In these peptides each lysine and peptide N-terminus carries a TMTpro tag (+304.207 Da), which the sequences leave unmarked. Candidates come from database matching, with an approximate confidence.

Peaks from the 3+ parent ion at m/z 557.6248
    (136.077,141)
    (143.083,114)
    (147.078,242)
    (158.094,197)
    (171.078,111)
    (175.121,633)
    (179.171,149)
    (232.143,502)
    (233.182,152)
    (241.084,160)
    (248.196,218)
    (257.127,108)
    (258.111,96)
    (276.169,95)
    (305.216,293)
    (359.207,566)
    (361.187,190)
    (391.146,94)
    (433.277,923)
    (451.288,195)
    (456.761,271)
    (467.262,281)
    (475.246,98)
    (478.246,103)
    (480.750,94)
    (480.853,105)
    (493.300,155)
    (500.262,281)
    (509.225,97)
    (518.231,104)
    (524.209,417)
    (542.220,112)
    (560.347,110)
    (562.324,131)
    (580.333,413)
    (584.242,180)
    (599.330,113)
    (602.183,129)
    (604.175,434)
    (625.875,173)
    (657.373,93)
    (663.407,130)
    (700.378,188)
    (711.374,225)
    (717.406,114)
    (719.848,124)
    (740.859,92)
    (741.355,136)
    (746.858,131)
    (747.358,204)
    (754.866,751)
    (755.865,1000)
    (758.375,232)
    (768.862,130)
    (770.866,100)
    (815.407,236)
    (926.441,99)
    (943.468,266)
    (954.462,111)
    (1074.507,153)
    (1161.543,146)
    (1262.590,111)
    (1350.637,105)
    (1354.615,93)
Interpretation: STSMQDTVREGR
Certainty: secure, 99%
Modifications: only the fixed ones
Molecular formula: C60[13C]7H116N20[15N]2O25S
Calculated mass: 1669.8378 Da
Bonds covered: 7 of 11
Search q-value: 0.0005
From protein: SH3 and multiple ankyrin repeat domains protein 3 (Shank3, Q4ACU6)
Position in protein: 799-810
Species: Mus musculus
Neutral mass: 1669.853 Da
Order not shown by the fragments: S1-T2, Q5-D6, T7-R9
Annotation: 158.094 is y1-NH3, 175.121 is y1, 232.143 is y2, 305.216 is tag ion, 359.207 is y6²⁺, 361.187 is y3, 480.750 is y8²⁺, 493.300 is b2, 500.262 is y4-NH3, 562.324 is b3-H2O, 580.333 is b3, 599.330 is y5-NH3, 700.378 is y6-NH3, 711.374 is b4, 717.406 is y6, 815.407 is y7-NH3, 943.468 is y8-NH3, 954.462 is b6, 1074.507 is y9-NH3, 1161.543 is y10-NH3, 1262.590 is y11-NH3

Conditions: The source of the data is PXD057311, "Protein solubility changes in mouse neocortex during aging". In terms of species, the sample is from Mus musculus. Recorded for this sample: run type: fraction series; material: neocortex; fraction: basic pH fraction 42. Cleaved with trypsin. Peptides were fragmented with HCD and the spectra were recorded on Orbitrap Exploris 480.